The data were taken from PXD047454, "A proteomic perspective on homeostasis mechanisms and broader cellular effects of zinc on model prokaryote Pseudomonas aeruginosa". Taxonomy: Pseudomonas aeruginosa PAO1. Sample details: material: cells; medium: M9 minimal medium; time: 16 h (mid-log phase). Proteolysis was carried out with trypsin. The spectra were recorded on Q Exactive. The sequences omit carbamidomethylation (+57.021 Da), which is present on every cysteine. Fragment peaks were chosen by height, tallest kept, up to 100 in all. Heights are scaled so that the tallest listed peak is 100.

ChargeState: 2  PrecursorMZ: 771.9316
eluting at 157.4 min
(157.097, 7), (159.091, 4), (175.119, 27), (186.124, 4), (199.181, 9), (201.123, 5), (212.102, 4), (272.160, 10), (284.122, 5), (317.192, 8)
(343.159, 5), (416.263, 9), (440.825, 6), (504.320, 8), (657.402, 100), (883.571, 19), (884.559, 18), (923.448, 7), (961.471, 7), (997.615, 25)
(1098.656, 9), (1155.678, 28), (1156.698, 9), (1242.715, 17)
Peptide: VGGSSGTNLIGALVAAR (confidence 99%)
Modified residues: none
Chemical formula: C65H115N21O22
Calculated monoisotopic mass: 1541.8526 Da
Mass error: -2.5 ppm
Matched intensity: 72%
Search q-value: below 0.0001
Precursor neutral mass: 1541.849 Da
Order not fixed by the main ion series: V1-G2, G3-S4, G11-L13
Fragment annotation: b2 (157.097); y1 (175.119); a3 (186.124); y3 (317.192); y4 (416.263); y7 (657.402); y9 (883.571); y10 (997.615); y11 (1098.656); y12 (1155.678); y13 (1242.715)